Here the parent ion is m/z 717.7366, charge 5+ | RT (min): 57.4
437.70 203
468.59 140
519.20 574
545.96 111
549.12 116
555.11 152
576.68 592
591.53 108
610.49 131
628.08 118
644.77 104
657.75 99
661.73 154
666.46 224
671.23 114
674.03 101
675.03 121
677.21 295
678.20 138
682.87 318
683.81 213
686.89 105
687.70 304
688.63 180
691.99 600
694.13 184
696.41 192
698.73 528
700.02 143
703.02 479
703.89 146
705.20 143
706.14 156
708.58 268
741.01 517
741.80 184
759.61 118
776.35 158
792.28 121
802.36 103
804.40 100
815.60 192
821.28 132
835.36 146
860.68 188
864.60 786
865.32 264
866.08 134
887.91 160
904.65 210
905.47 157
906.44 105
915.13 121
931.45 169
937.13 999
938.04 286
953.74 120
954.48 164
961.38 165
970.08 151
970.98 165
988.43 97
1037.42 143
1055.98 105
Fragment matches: 519.20: b8 2+; 549.12: y4; 576.68: y15 3+; 677.21: y5; 678.20: y5 iso1; 682.87: y12 2+; 776.35: y6; 864.60: y15 2+; 1037.42: b8
Sequences that fit:
  RESEKEN[+0.9840]YLSEHC[+57.0215]PPLHIPGSMSEVQELC[+57.0215]K	80%
  R[+0.9840]ESEKENYLSEHC[+57.0215]PPLHIPGSMSEVQELC[+57.0215]K	10%
  something else	10%
Positional isomers that this scan does not fully resolve.
Neutral mass: 3583.647 Da

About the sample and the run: Peptides were produced with trypsin as the protease. Fragmentation mode: CID. The fragment scans are low resolution (about ±0.5 m/z).